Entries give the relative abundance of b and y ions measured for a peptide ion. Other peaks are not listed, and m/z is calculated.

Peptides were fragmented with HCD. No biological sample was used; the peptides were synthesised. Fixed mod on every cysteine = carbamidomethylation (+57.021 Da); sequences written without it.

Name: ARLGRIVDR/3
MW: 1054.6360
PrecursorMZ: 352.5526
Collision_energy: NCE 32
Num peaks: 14
175.119 100 y1
195.111 2 y3++
228.146 20 b2
277.680 34 b5++
290.146 27 y2
334.222 7 b6++
341.230 3 b3
358.214 26 y6++
383.756 11 b7++
389.214 66 y3
398.251 12 b4
414.756 91 y7++
441.269 28 b8++
502.298 37 y4

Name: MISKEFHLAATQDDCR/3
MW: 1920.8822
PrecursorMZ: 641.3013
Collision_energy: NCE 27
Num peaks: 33
175.119 5 y1
245.132 23 b2
332.164 3 b3
335.150 39 y2
347.135 4 y5++
397.659 1 y6++
437.218 27 b7++
450.177 10 y3
493.760 18 b8++
525.238 5 y9++
529.279 18 b9++
564.797 10 b10++
565.203 12 y4
589.301 4 b5
593.767 6 y10++
615.321 6 b11++
667.301 5 y11++
679.350 3 b12++
693.262 14 y5
731.823 5 y12++
736.370 4 b6
736.864 3 b13++
794.310 26 y6
794.377 8 b14++
795.870 9 y13++
839.386 100 y14++
865.347 38 y7
873.429 14 b7
895.928 14 y15++
936.384 55 y8
986.513 4 b8
1049.468 16 y9
1186.527 4 y10

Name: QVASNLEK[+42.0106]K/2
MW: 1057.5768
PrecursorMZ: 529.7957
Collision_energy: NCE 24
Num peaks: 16
147.113 17 y1
228.134 28 b2
299.171 7 b3
317.218 24 y2
337.198 3 y5++
380.714 14 y6++
386.203 3 b4
416.232 31 y7++
446.261 25 y3
465.766 2 y8++
559.345 28 y4
673.388 32 y5
760.420 44 y6
831.457 100 y7
912.479 2 b8
930.525 6 y8

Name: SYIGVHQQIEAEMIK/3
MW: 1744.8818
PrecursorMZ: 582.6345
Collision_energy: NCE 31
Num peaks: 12
147.113 41 y1
251.103 51 b2
260.197 17 y2
391.237 6 y3
591.317 13 y5
613.812 51 y10++
691.858 51 y12++
720.360 21 y6
748.401 100 y13++
833.444 12 y7
961.502 15 y8
1089.561 16 y9

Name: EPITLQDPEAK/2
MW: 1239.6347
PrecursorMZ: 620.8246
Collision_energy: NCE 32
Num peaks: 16
147.113 11 y1
218.150 25 y2
227.103 12 b2
340.187 2 b3
347.193 3 y3
400.711 2 y7++
441.234 2 b4
444.245 100 y4
451.235 3 y8++
556.303 4 y10++
559.272 24 y5
687.331 43 y6
797.404 2 b7
800.415 39 y7
901.463 52 y8
1014.547 13 y9

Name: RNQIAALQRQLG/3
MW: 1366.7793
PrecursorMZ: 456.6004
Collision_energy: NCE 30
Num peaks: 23
189.123 5 y2
200.109 13 b3++
256.651 17 b4++
271.151 7 b2
292.169 21 b5++
317.182 1 y3
327.688 3 b6++
357.716 5 y6++
384.230 1 b7++
399.210 100 b3
473.283 17 y4
485.296 2 y9++
512.294 41 b4
526.310 27 b9++
583.331 40 b5
590.339 40 b10++
601.342 57 y5
646.881 2 b11++
654.368 54 b6
714.426 32 y6
767.452 4 b7
785.463 45 y7
856.500 21 y8

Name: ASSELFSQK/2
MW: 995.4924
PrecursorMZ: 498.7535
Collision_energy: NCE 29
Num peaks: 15
147.113 13 y1
159.076 52 b2
246.108 2 b3
275.171 10 y2
311.682 4 y5++
362.203 52 y3
375.151 7 b4
419.719 8 y7++
463.235 5 y8++
488.235 3 b5
509.272 82 y4
622.356 85 y5
751.398 38 y6
838.430 100 y7
925.463 25 y8

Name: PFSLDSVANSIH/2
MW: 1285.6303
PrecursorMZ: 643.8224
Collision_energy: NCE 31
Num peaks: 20
156.077 100 y1
245.128 50 b2
269.161 11 y2
332.160 42 b3
356.193 6 y3
445.245 4 b4
470.236 13 y4
541.273 29 y5
560.271 19 b5
640.341 8 y6
647.304 3 b6
727.373 24 y7
746.372 4 b7
817.409 2 b8
842.400 35 y8
931.452 3 b9
955.484 19 y9
1018.484 4 b10
1042.516 55 y10
1189.585 18 y11

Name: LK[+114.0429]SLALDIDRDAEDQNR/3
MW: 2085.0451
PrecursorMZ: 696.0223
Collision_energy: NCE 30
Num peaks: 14
175.119 2 y1
356.229 5 b2
417.220 8 y3
443.261 3 b3
502.231 5 y8++
532.247 2 y4
616.287 11 y10++
673.800 4 y11++
730.342 8 y12++
732.327 3 y6
765.861 16 y13++
822.403 17 y14++
865.919 100 y15++
986.988 9 y16++